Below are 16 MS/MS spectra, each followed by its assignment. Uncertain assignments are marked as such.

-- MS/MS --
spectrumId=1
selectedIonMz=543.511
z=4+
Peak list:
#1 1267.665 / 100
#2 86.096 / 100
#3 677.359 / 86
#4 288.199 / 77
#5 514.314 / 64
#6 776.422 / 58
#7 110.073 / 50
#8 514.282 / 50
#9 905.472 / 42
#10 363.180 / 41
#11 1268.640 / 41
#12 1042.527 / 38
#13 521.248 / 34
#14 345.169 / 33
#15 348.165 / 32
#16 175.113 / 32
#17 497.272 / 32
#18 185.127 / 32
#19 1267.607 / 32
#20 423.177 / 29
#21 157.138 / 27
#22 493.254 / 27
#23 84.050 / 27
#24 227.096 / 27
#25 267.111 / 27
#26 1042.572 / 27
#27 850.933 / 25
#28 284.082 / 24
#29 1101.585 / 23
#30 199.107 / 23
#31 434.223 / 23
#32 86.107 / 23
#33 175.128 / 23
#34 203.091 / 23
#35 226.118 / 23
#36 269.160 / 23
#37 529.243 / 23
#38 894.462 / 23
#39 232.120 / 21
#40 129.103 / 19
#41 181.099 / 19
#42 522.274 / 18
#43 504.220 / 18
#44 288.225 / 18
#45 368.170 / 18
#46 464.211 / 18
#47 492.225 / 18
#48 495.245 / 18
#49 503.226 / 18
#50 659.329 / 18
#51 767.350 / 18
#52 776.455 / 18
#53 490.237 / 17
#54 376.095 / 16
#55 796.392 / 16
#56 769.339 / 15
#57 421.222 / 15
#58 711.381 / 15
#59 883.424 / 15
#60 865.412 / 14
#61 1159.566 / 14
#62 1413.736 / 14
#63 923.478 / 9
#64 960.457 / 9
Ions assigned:
immonium L/I: 86.096
immonium H: 110.073
b2+: 185.127
y2+: 288.199
b10-H2O++: 492.225
y4-NH3+: 497.272
y5+: 677.359
y6+: 776.422
y15-H3PO4++: 850.933
y16-H3PO4++: 894.462
y7+: 905.472
y8+: 1042.527
y10+: 1267.665
Candidates:
1) LATSGVS[Phospho]AHPQHEVYPEIR, toss-up, 60%
2) LATS[Phospho]GVSAHPQHEVYPEIR, long shot, 20%
3) LAT[Phospho]SGVSAHPQHEVYPEIR, long shot, 15%
Too few site-determining ions to place the modification firmly.

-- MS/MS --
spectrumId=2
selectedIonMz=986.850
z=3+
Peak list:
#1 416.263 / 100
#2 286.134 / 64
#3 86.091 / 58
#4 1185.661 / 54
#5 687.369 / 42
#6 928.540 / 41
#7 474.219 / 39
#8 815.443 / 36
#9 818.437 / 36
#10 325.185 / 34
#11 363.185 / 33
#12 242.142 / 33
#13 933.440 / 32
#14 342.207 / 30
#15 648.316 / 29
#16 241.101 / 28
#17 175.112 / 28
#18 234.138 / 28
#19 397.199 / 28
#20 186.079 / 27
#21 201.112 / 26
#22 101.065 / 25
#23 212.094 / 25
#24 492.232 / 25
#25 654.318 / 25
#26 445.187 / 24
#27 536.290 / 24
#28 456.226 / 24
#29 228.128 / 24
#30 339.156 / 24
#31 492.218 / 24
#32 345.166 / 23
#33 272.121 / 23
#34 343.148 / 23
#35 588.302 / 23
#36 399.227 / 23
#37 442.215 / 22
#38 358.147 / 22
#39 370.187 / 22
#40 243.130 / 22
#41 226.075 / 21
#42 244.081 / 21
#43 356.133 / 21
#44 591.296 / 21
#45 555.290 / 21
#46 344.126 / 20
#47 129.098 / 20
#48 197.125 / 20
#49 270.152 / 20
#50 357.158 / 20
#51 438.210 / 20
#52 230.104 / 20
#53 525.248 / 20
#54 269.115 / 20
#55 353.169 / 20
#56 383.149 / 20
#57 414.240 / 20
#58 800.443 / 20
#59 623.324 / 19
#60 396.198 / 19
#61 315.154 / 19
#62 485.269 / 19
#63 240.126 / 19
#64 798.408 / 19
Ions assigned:
y3+: 363.185
y4-H2O+: 474.219
y4+: 492.232
y5+: 591.296
y6+: 648.316
y8+: 818.437
y9+: 933.440
Candidates:
1) GQTQALSVC[Carbamidomethyl]TLGALGDVQILDGLGVEESK, toss-up, 60%

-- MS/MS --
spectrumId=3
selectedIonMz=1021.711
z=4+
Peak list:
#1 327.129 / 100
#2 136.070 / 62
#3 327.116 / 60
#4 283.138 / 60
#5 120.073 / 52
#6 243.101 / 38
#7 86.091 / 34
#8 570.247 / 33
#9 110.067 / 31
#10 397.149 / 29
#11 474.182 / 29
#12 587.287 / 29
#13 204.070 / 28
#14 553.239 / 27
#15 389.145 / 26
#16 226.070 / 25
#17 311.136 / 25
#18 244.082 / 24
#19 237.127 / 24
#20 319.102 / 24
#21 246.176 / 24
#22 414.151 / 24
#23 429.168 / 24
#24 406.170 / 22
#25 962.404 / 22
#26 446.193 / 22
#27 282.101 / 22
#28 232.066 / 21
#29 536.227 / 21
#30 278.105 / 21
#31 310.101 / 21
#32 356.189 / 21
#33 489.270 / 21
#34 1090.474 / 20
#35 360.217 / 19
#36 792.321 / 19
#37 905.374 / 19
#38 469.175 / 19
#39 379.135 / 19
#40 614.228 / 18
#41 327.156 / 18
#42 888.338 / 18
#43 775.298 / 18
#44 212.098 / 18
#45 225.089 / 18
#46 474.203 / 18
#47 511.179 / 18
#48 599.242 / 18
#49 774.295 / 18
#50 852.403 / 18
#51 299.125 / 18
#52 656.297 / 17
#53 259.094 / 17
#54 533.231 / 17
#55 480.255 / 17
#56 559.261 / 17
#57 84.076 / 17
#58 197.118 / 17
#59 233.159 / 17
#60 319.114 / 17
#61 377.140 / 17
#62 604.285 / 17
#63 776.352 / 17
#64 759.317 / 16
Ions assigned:
y2+: 246.176
b3+: 319.102
y3+: 360.217
y4+: 489.270
y5+: 604.285
y7-NH3+: 759.317
b7-H2O+: 774.295
b7-H2O+ iso1: 775.298
y7+: 776.352
b8-NH3+: 888.338
b8+: 905.374
y9+: 962.404
y11+: 1090.474
Candidates:
1) C[Carbamidomethyl]ASPNDFIFYNQLEGGNGSVVHSGDNLTGAGEGDDENVK, toss-up, 60%

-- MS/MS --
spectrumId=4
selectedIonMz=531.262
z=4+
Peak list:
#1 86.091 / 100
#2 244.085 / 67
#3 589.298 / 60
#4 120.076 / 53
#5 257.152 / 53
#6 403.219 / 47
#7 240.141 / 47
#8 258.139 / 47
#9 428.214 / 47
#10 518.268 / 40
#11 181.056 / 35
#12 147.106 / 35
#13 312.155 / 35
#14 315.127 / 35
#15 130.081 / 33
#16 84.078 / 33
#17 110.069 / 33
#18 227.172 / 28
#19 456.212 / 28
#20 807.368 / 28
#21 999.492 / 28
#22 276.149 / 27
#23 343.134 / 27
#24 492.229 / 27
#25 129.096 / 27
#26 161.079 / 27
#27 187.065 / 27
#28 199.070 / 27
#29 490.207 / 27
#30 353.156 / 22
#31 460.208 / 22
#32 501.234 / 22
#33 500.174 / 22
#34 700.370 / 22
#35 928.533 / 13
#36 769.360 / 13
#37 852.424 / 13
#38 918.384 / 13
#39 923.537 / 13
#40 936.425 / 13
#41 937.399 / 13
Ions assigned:
b2+: 227.172
y5-NH3+: 501.234
y6+: 589.298
y8+: 807.368
y9-H2O+: 918.384
y9+: 936.425
Candidates:
1) ILSESGLNITSAESMADGAQK, toss-up, 60%

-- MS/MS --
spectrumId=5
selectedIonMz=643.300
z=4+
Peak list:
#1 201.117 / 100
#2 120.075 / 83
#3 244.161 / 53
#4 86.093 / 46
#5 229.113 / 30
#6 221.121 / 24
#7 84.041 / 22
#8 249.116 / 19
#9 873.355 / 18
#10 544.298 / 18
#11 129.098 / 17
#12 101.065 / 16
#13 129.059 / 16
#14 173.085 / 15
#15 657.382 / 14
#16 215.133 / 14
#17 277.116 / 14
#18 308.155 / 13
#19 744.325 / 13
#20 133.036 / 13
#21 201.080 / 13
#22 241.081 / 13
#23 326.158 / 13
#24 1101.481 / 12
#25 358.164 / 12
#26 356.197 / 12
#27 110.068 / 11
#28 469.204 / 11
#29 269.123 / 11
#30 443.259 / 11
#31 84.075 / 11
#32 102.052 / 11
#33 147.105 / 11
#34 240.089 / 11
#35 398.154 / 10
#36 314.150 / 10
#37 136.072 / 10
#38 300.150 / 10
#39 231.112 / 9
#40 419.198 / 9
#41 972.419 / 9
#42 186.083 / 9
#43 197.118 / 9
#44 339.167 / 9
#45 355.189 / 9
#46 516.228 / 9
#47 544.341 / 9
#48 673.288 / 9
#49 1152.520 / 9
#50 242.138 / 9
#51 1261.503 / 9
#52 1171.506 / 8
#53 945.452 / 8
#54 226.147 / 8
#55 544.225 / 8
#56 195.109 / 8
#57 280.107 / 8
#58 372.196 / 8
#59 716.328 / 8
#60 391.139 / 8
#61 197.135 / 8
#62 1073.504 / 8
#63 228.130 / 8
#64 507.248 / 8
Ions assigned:
immonium L/I: 86.093
b2+: 229.113
y2+: 244.161
b3+: 300.150
y3-NH3+: 355.189
y4+: 443.259
y5+: 544.298
y6+: 657.382
b8+: 972.419
b9+: 1101.481
y19++: 1171.506
b10+: 1261.503
Candidates:
1) DLAEEREEEC[Carbamidomethyl]FTFEQITAQPK, very likely, 90%
Matched intensity: 23%; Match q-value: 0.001

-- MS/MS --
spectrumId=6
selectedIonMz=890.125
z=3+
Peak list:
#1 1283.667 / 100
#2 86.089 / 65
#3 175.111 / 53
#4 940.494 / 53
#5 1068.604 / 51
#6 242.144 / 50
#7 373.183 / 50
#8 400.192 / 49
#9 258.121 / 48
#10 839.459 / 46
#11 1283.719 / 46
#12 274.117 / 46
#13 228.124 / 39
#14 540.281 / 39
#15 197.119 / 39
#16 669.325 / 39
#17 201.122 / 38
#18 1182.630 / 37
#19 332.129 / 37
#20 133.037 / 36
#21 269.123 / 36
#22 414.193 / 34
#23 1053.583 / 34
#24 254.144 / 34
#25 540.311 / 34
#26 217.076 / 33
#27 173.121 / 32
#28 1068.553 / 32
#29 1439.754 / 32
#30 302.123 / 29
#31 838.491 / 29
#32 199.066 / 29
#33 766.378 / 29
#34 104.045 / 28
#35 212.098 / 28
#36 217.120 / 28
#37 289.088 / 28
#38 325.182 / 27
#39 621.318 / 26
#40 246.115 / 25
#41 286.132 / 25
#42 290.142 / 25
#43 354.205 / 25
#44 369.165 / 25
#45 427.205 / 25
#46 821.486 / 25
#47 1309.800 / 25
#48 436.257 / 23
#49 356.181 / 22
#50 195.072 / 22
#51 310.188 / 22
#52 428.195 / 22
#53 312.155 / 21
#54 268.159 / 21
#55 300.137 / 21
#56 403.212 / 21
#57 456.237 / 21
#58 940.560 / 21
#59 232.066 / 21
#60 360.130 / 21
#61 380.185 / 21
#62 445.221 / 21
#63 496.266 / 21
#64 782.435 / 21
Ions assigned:
y2+: 290.142
b4+: 360.130
y4+: 540.281
y5+: 669.325
y8+: 940.494
y9+: 1053.583
y10+: 1182.630
y11+: 1283.667
y13+: 1439.754
Candidates:
1) AGAC[Carbamidomethyl]LVVAGLMADGVTEITGLEHIDR, very likely, 90%
Matched intensity: 18%; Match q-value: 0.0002

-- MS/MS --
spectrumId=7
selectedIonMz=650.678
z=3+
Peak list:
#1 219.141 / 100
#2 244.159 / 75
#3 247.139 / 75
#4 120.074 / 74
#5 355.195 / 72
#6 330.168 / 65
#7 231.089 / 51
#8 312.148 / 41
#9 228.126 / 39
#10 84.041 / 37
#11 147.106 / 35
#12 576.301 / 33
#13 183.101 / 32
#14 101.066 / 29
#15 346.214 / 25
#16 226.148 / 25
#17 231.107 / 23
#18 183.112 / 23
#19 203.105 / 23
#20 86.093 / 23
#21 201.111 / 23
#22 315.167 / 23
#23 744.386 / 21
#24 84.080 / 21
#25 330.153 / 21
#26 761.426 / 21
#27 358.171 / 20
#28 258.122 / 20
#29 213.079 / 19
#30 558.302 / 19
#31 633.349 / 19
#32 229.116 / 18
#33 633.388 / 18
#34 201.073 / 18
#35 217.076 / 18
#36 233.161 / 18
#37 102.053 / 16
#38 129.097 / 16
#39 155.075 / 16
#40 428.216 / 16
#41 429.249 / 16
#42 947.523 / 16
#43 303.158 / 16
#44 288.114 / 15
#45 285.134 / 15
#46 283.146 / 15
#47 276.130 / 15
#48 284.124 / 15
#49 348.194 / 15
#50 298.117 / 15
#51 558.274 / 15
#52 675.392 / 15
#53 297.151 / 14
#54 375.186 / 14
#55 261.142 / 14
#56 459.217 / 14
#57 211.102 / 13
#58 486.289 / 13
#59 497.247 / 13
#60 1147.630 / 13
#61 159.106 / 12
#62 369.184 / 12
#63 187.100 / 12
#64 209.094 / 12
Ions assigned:
immonium K-NH3: 84.080
b3+: 346.214
y3-H2O+: 355.195
b4-H2O+: 429.249
y4+: 486.289
b5-H2O+: 558.302
b5+: 576.301
y5+: 633.349
y6-NH3+: 744.386
y6+: 761.426
y8+: 947.523
Candidates:
1) VFVTEVQAESVQFLEPK, very likely, 90%
Matched intensity: 17%; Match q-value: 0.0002

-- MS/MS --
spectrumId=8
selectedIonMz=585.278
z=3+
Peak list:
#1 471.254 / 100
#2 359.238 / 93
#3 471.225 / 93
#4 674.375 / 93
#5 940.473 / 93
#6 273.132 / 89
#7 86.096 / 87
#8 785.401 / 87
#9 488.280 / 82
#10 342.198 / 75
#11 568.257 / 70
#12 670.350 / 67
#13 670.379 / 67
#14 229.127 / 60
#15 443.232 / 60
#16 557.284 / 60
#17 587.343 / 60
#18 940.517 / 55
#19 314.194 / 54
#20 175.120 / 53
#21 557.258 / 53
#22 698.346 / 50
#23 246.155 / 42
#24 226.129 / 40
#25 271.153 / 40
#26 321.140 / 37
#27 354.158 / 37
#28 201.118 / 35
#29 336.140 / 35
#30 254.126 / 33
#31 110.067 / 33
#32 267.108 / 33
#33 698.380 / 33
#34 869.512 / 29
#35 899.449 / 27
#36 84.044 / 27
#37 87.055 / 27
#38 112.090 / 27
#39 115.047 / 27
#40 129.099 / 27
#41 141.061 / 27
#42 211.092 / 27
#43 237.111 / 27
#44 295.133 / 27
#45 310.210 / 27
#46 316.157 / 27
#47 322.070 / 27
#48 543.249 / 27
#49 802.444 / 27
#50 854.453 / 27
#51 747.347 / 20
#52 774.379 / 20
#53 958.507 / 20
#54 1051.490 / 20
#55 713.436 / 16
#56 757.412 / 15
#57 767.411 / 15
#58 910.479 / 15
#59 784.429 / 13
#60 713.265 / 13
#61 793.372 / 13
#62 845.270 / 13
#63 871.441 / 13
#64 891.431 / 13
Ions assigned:
immonium E-H2O: 84.044
immonium L/I: 86.096
immonium N: 87.055
y1+: 175.120
y2-NH3+: 229.127
y2+: 246.155
b2-NH3+: 254.126
b2+: 271.153
a3+: 314.194
int VEI: 342.198
y3+: 359.238
a4+: 443.232
b4+: 471.225
y4-NH3+: 471.254
y4+: 488.280
b5-NH3+: 568.257
y5+: 587.343
y6+: 674.375
b6+: 698.346
y7-H2O+: 784.429
y7-NH3+: 785.401
y7+: 802.444
y9-H3PO4+: 958.507
Candidates:
1) RNAENIS[Phospho]SQSVEIAR, toss-up, 60%
2) RNAENISS[Phospho]QSVEIAR, toss-up, 40%
Too few site-determining ions to place the modification firmly.

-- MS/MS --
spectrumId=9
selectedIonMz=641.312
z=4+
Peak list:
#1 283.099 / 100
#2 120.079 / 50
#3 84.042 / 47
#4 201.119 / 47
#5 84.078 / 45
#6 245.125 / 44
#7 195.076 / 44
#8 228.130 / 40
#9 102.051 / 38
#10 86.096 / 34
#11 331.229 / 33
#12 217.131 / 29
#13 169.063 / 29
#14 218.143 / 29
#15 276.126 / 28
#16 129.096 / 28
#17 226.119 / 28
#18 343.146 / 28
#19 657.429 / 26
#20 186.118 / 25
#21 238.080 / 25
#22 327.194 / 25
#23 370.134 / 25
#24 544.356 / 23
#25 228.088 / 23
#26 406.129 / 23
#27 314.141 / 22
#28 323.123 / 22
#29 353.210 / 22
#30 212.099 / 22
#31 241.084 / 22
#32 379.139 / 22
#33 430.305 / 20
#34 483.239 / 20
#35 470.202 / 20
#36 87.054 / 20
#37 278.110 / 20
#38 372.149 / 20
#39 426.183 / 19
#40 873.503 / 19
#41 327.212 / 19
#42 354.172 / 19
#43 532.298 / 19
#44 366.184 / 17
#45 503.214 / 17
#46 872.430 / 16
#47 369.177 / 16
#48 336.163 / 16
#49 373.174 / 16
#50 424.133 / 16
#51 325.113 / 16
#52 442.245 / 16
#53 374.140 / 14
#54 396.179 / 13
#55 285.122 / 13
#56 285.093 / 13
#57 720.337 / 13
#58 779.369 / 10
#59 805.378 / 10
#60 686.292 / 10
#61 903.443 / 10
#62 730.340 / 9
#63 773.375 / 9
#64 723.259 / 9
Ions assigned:
immonium L/I: 86.096
immonium N: 87.054
immonium F: 120.079
b2-H2O+: 169.063
b3-H2O+: 283.099
y3+: 331.229
b4+: 372.149
y4+: 430.305
y5+: 544.356
y6+: 657.429
b13++: 730.340
y8+: 873.503
Candidates:
1) EGNASPFQNKQEETETDLNVLAK, very likely, 90%
Matched intensity: 25%; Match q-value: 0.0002

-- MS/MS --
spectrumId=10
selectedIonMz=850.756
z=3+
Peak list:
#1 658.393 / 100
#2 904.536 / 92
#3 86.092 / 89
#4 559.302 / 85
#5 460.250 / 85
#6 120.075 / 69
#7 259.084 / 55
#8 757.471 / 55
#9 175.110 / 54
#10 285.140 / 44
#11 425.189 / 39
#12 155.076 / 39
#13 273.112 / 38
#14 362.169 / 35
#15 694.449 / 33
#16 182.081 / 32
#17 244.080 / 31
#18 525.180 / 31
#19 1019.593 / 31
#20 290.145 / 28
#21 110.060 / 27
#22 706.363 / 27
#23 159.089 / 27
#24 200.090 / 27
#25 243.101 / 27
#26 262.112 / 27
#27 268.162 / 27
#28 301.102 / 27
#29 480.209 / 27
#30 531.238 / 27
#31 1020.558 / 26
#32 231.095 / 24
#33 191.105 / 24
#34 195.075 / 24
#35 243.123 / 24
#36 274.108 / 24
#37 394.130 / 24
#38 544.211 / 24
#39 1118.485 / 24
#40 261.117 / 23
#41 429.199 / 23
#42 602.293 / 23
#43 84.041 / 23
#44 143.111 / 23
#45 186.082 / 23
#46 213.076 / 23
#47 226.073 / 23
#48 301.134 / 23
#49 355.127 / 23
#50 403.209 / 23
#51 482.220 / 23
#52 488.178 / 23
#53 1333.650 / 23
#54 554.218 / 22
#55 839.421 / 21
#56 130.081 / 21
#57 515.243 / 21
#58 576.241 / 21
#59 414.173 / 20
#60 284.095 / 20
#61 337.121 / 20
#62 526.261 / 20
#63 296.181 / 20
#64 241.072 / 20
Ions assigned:
y2+: 290.145
y4+: 460.250
y6+: 658.393
y7+: 757.471
y16-H2O++: 839.421
y8+: 904.536
y12+: 1333.650
Candidates:
1) QAIEENGLTFGGENADFVVVGIDR, very likely, 90%
Matched intensity: 19%; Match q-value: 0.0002

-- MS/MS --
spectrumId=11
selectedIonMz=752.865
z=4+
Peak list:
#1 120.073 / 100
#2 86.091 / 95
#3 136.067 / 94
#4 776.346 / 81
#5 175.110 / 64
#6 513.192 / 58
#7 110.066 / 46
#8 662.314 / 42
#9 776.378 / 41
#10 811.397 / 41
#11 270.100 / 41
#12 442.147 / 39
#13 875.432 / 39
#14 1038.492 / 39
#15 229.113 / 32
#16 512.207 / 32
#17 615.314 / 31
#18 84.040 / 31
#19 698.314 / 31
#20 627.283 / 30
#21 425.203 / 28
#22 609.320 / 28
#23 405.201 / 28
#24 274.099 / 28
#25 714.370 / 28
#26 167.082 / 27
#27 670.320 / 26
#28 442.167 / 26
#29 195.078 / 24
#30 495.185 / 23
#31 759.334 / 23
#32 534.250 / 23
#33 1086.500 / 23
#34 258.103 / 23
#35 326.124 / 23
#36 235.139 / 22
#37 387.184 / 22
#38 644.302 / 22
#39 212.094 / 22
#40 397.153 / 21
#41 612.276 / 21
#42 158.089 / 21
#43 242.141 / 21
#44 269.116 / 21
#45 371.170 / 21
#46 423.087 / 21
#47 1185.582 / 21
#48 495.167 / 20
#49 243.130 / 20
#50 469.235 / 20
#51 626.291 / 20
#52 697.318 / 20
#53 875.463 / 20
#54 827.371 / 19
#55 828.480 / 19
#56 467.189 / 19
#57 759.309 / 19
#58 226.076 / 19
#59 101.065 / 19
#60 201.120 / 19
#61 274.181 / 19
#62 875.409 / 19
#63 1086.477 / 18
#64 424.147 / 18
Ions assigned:
a2+: 158.089
b5-NH3+: 442.167
b6-H2O+: 512.207
b6-NH3+: 513.192
y4+: 534.250
b13-H2O++: 612.276
b7-NH3+: 626.291
y5-H2O+: 644.302
y5+: 662.314
b8-NH3+: 697.318
y6-NH3+: 759.334
y6+: 776.346
b9-H2O+: 827.371
y7+: 875.432
y14-H2O++: 875.463
y8+: 1038.492
b12-H2O+: 1086.477
y9+: 1185.582
Candidates:
1) QGTDGALAMAMGHVILQEFYVNQETER, toss-up, 60%

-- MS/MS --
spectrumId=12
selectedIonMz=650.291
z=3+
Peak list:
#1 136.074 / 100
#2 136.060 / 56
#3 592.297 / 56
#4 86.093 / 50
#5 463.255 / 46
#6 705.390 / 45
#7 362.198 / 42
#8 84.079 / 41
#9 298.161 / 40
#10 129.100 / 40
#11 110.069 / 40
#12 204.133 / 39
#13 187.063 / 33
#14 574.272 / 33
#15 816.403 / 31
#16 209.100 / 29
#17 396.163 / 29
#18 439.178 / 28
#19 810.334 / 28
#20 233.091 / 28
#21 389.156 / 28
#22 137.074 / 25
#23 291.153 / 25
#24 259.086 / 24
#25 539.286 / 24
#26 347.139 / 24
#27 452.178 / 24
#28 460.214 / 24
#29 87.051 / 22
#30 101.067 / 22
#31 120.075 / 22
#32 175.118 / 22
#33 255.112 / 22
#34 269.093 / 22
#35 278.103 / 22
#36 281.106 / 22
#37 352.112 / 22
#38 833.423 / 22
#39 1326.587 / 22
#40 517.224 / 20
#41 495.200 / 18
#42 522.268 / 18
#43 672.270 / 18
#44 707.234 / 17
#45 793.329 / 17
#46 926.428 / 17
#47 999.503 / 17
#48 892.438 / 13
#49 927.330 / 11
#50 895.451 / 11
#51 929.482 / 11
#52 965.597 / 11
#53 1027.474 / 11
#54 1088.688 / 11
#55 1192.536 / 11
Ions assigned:
immonium K-NH3: 84.079
y1-H2O+: 129.100
immonium Y: 136.074
y2+: 204.133
b3-H2O+: 347.139
y4+: 362.198
b4-H2O+: 460.214
y5+: 463.255
y6-H2O+: 574.272
y6+: 592.297
y7+: 705.390
b7+: 793.329
y8-NH3+: 816.403
y8+: 833.423
Candidates:
1) YNSIEGEYC[Carbamidomethyl]QIETASGK, very likely, 90%
Matched intensity: 37%; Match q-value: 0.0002

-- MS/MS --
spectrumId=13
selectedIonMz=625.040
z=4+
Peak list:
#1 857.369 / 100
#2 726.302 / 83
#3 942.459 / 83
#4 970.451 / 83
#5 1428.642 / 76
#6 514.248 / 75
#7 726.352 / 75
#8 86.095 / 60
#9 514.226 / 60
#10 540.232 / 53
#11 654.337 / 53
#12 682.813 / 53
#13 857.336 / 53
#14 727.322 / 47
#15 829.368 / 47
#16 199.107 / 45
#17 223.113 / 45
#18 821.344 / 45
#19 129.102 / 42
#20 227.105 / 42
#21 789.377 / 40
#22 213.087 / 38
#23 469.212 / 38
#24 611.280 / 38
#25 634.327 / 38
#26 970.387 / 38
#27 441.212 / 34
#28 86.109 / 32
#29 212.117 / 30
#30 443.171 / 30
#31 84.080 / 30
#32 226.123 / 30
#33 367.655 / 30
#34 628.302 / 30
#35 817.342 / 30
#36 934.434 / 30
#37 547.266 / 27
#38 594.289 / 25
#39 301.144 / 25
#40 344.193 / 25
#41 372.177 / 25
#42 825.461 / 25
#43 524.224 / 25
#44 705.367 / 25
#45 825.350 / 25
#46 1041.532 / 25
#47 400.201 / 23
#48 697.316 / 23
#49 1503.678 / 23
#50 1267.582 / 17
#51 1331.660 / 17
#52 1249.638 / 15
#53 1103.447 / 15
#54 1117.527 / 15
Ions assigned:
immonium K-NH3: 84.080
immonium L/I: 86.095
y1-H2O+: 129.102
y3-CH4SO+: 344.193
b3+: 400.201
int PPETD: 540.232
y5+: 594.289
b5+: 611.280
b19+++: 697.316
b6+: 726.302
b7+: 857.369
b8+: 970.451
y12-CH4SO+: 1267.582
y13+: 1428.642
Candidates:
1) DRQNPDMLVPPETDHGTVSNM[Oxidation]K, very likely, 90%
Matched intensity: 31%; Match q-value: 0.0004

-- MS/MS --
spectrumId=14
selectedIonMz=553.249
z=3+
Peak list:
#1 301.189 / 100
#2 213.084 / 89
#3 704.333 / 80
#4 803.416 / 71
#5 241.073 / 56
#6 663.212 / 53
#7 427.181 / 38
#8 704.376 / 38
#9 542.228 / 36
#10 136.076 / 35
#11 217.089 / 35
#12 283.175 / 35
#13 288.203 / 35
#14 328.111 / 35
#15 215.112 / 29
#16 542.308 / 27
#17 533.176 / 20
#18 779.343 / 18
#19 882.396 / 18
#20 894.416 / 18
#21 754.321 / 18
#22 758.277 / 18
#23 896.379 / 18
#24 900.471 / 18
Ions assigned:
y3+: 301.189
y7+: 704.333
b7+: 758.277
y8+: 803.416
y9+: 900.471
Candidates:
1) TDDPDVDPVGSC[Carbamidomethyl]VGPK, very likely, 90%
Matched intensity: 31%; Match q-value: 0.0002

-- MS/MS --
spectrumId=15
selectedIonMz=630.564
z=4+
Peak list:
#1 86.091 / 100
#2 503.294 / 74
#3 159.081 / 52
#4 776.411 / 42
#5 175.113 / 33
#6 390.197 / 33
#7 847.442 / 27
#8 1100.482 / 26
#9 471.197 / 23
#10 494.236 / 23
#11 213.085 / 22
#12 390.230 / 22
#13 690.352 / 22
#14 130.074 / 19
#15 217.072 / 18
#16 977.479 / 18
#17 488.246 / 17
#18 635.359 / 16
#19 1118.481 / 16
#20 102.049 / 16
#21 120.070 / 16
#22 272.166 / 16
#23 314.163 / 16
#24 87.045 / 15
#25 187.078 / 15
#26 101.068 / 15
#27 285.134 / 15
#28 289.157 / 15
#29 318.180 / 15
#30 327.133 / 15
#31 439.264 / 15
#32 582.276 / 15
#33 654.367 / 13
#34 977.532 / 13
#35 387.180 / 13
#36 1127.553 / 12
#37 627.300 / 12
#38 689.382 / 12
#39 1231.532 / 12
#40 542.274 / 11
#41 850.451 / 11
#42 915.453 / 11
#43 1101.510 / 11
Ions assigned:
y2+: 289.157
int FGI: 318.180
b4-H2O+: 327.133
int HFGE: 471.197
y4+: 503.294
y5+: 689.382
y6+: 776.411
y7+: 847.442
b11-H2O+: 1100.482
b11+: 1118.481
Candidates:
1) GGTEVHFGEFGIQALEASWITNR, very likely, 90%
Matched intensity: 28%; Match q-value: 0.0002

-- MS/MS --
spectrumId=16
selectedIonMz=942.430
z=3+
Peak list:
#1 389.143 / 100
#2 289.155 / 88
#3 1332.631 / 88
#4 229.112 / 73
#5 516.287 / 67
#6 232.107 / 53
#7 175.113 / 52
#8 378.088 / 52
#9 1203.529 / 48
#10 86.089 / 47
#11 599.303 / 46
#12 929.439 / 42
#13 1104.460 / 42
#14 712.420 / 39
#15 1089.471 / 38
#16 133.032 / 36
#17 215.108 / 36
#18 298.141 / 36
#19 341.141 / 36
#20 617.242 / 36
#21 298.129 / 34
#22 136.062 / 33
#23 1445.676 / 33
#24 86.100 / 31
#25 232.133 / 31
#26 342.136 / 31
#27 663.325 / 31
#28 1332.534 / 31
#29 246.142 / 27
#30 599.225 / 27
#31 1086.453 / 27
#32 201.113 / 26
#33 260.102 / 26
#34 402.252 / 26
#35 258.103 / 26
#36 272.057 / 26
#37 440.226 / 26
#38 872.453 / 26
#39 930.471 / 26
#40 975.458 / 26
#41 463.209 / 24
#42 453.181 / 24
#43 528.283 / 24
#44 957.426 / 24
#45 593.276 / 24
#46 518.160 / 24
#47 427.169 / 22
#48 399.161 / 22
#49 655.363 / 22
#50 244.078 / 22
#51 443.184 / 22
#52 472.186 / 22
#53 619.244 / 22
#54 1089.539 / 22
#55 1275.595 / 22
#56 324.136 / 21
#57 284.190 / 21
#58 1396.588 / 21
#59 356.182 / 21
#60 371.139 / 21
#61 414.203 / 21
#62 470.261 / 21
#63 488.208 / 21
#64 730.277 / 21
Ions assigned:
b3-H2O+: 371.139
b3+: 389.143
y4+: 402.252
b4+: 488.208
y5+: 516.287
y6+: 663.325
b10-H2O+: 1086.453
b10+: 1104.460
b11+: 1203.529
y13+: 1396.588
y14-CH4SO+: 1445.676
Candidates:
1) VEC[Carbamidomethyl]VEETGAEVLIGADC[Carbamidomethyl]GC[Carbamidomethyl]LM[Oxidation]NIGGR, very likely, 90%
Matched intensity: 20%; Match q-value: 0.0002

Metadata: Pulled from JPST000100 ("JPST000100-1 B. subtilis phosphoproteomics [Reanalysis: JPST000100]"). The sample originates from Bacillus subtilis. Recorded for this sample: extract: phosphopeptide enrichment. The protease here was trypsin. The mass spectrometer was TripleTOF 5600.